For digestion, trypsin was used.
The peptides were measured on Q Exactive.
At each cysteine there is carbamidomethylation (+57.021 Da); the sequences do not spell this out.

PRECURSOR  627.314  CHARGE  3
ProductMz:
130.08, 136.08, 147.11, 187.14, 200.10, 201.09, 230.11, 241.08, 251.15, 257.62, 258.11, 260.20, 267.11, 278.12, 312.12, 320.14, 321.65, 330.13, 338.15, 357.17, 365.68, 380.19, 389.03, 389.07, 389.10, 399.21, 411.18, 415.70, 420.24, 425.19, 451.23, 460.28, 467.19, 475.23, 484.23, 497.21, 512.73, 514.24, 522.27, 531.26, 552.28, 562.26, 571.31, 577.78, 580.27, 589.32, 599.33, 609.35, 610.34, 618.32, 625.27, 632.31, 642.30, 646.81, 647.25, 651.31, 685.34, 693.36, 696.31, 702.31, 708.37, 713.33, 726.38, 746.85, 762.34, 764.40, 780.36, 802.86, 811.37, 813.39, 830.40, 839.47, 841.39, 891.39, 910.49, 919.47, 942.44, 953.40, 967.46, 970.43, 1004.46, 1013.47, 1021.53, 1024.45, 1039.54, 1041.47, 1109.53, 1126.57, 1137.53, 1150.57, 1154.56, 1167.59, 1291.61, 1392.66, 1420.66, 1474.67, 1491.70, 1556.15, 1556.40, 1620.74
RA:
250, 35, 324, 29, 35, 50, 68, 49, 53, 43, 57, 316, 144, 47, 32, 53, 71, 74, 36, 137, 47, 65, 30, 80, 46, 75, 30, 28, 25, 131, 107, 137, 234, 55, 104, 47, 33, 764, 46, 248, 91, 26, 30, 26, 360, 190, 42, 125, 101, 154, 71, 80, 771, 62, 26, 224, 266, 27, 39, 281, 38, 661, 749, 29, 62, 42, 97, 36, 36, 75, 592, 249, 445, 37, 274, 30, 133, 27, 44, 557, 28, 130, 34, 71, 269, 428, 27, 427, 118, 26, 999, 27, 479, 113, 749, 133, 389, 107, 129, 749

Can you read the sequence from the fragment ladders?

Given a precursor m/z of 627.314 and a charge of 3+, the neutral mass equals 1878.920 Da.

y ladder, read from the C-terminal end, beginning with water plus a proton (19.018):
y1 147.11: +128.09 = K
y2 260.20: +113.09 = L/I
y4 460.28: +200.08 = a gap (could be A + E, in either order)
y5 589.32: +129.04 = E
y6 726.38: +137.06 = H
y7 839.47: +113.09 = L/I
y8 910.49: +71.02 = A
y9 1039.54: +129.05 = E
y10 1167.59: +128.05 = Q
Step from the last y ion to MH+: 712.34 = a gap, not read here

With a proton (1.007) as the starting point, the b ladder from the N-terminus reads:
b ion 399.21: +398.20 = a gap, not read here
b ion 514.24: +115.03 = D
b ion 642.30: +128.06 = Q
b ion 713.33: +71.03 = A
b ion 841.39: +128.06 = Q
b ion 970.43: +129.04 = E
b ion 1041.47: +71.04 = A
b ion 1154.56: +113.09 = L/I
b ion 1291.61: +137.05 = H
b ion 1420.66: +129.05 = E
b ion 1491.70: +71.04 = A
b ion 1620.74: +129.04 = E
Going from the last b ion to the whole peptide (MH+ minus water): 241.18 = a gap (could be K + L/I, in either order)

The steps fix <398.20>DQAQEALHEAELK, where a mass stands for residues that they leave open. Read L as L or I.

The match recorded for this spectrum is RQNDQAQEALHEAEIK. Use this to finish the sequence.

398.20 Da is RQN, whose residues add up to 398.203.
Its calculated mass is 1878.918 Da, and the precursor gives 1878.920.

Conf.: confident, 99%
Annotation: 147.11: y1 +K | 260.20: y2 +I | 460.28: y4 +AE | 589.32: y5 +E | 726.38: y6 +H | 839.47: y7 +L | 420.24: y7++ | 910.49: y8 +A | 1039.54: y9 +E | 1167.59: y10 +Q | 399.21: b3 +RQN | 514.24: b4 +D | 257.62: b4++ | 642.30: b5 +Q | 321.65: b5++ | 713.33: b6 +A | 357.17: b6++ | 841.39: b7 +Q | 970.43: b8 +E | 1041.47: b9 +A | 1154.56: b10 +L | 577.78: b10++ | 1291.61: b11 +H | 1420.66: b12 +E | 1491.70: b13 +A | 1620.74: b14 +E | 130.08: y1-NH3 | 571.31: y5-H2O | 708.37: y6-H2O | 1021.53: y9-H2O | 1150.57: y10-NH3 | 497.21: b4-NH3 | 625.27: b5-NH3 | 696.31: b6-NH3 | 953.40: b8-NH3 | 1024.45: b9-NH3 | 512.73: b9-NH3++ | 1137.53: b10-NH3 | 1474.67: b13-NH3 | 685.34: a6 | 813.39: a7 | 942.44: a8 | 1013.47: a9 | 1126.57: a10 | 1392.66: a12 | 200.10: int. QA | 201.09: int. EA | 230.11: int. QE-CO | 251.15: int. LH | 258.11: int. QE | 267.11: int. HE | 312.12: int. EAE-H2O | 320.14: int. HEA-H2O | 330.13: int. EAE | 338.15: int. HEA | 380.19: int. LHE | 451.23: int. EALH | 467.19: int. HEAE